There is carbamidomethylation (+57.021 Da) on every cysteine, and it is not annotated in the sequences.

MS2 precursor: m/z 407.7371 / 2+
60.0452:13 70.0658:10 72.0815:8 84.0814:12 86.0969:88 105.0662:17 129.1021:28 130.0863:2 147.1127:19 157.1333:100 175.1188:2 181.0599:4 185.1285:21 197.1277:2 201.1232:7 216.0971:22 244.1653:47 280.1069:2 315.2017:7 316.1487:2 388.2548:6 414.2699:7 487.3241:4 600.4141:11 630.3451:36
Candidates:
1. AITDVAPK (0.99)
Chemical formula: C36H63N9O12
Calculated monoisotopic mass: 813.4596 Da
Error: +0.0 ppm
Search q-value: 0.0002
Organism: Pseudomonas putida
Precursor neutral mass: 813.460 Da
Order not shown by the fragments: A1-I2, T3-D4
Fragment ions:
| m/z | ion |
|---|---|
| 147.1127 | y1 +K |
| 244.1653 | y2 +P |
| 315.2017 | y3 +A |
| 414.2699 | y4 +V |
| 630.3451 | y6 +TD |
| 185.1285 | b2 +AI |
| 129.1021 | y1-H2O |
| 130.0863 | y1-NH3 |
| 157.1333 | a2 |
| 316.1487 | int. TDV |
| 70.0658 | imm P |
| 72.0815 | imm V |
| 84.0814 | imm K-NH3 |
| 86.0969 | imm L/I |

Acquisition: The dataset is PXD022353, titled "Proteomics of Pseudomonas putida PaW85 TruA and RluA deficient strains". The biological material was derived from Pseudomonas putida KT2440. Sample details: strain: PaW85 (KT2440 isogenic); material: whole cells; genotype: truA deletion; medium: M9 glucose + casamino acids; time: mid-log phase. The proteins were cleaved with trypsin. MS/MS acquired on LTQ Orbitrap XL.